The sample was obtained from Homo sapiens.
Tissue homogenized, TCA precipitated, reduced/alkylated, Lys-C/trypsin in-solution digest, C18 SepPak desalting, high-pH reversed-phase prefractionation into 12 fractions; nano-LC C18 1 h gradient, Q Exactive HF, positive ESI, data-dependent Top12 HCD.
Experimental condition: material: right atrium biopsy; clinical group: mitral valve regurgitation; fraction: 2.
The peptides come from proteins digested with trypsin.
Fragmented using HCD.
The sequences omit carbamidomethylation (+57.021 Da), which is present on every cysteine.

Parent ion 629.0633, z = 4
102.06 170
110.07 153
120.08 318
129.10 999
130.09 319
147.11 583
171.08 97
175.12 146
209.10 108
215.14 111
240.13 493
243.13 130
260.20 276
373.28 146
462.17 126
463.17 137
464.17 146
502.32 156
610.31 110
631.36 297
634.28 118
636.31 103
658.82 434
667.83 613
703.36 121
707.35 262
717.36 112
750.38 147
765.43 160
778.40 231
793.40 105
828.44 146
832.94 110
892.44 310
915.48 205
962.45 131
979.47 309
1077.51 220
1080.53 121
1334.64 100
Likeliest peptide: EKSEFKLELDDVTSNM(+15.99)EQ(+0.98)IIK (near certain)
Modified residues: oxidation on M16 and deamidation on Q18
Monoisotopic mass: 2512.2255 Da
Precursor error: -0.5 ppm
Explained intensity: 75%
Backbone bonds with an ion: 11 of 20
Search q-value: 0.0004
Neutral mass: 2512.224 Da
Order taken from the database: E1-D10
Interpreted peaks:
102.06 170 a1
110.07 153 n/a
120.08 318 immonium F
129.10 999 y1-H2O
130.09 319 y1-NH3
147.11 583 y1
171.08 97 n/a
175.12 146 n/a
209.10 108 n/a
215.14 111 int LE-CO
240.13 493 b2-H2O
243.13 130 int LE
260.20 276 y2
373.28 146 y3
462.17 126 n/a
463.17 137 n/a
464.17 146 n/a
502.32 156 y4
610.31 110 b10²⁺
631.36 297 y5
634.28 118 n/a
636.31 103 n/a
658.82 434 b11-H2O²⁺
667.83 613 b11²⁺
703.36 121 n/a
707.35 262 n/a
717.36 112 b12²⁺
750.38 147 n/a
765.43 160 n/a
778.40 231 y6
793.40 105 n/a
828.44 146 y7-CH4SO
832.94 110 n/a
892.44 310 y7
915.48 205 y8-CH4SO
962.45 131 y8-NH3
979.47 309 y8
1077.51 220 n/a
1080.53 121 y9
1334.64 100 b11